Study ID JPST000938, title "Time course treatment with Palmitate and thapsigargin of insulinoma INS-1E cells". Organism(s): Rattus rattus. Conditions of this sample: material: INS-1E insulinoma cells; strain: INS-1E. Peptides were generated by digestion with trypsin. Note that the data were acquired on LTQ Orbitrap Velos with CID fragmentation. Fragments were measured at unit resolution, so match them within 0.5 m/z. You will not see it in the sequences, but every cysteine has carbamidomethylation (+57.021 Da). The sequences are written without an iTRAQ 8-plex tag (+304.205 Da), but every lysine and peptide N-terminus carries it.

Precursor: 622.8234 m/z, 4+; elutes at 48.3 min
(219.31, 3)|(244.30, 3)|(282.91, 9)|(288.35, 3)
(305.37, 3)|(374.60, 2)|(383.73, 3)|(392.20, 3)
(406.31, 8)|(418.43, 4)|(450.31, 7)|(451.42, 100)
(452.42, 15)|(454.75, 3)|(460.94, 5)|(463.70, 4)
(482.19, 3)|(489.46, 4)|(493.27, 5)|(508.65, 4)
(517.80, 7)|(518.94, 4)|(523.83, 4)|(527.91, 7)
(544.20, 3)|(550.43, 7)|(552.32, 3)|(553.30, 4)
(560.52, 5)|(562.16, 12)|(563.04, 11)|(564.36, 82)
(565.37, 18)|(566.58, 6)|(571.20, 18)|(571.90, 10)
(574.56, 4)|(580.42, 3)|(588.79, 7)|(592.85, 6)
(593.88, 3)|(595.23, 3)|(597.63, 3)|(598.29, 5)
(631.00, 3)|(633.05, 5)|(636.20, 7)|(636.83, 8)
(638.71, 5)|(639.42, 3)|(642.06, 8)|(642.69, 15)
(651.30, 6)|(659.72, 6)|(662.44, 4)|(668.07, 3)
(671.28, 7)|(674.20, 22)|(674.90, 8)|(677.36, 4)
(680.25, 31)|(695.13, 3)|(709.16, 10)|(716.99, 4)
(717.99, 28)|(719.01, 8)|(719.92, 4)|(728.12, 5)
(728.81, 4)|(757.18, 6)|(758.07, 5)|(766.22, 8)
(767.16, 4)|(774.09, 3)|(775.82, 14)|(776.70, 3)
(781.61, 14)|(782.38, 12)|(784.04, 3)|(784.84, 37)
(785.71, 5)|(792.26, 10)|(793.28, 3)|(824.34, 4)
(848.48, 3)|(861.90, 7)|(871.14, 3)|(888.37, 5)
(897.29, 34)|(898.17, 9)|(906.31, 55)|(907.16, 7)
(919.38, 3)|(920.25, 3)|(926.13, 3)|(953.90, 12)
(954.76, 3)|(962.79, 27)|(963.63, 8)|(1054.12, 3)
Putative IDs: {"TSASDCQSAENIQDILK": "99%"}
Modifications: only the fixed ones
Chemical formula: C89[13C]14H174N28[15N]2O38S
Calculated mass: 2487.2736 Da
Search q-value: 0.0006
Protein: RCG45495, isoform CRA_a (Golga2, A6JU51)
Location: 59-75
Measured neutral mass: 2487.264 Da
Interpreted peaks: {"451.42": "y(1)", "677.36": "y(3)", "792.26": "y(4)", "674.20": "y(9)++", "717.99": "y(10)++", "406.31": "b(1)", "493.27": "b(2)", "651.30": "b(4)", "766.22": "b(5)", "571.20": "b(8)++", "784.84": "b(12)++", "906.31": "b(14)++", "562.16": "b(8)-H2O++", "775.82": "b(12)-H2O++", "897.29": "b(14)-H2O++", "282.91": "y(2)++ or b(3)++", "564.36": "y(2) or b(3)", "953.90": "b(15)-H2O++ or y(14)-H2O++", "962.79": "b(15)++ or y(14)++", "452.42": "y(1) isotope", "767.16": "b(5) isotope", "793.28": "y(4) isotope"}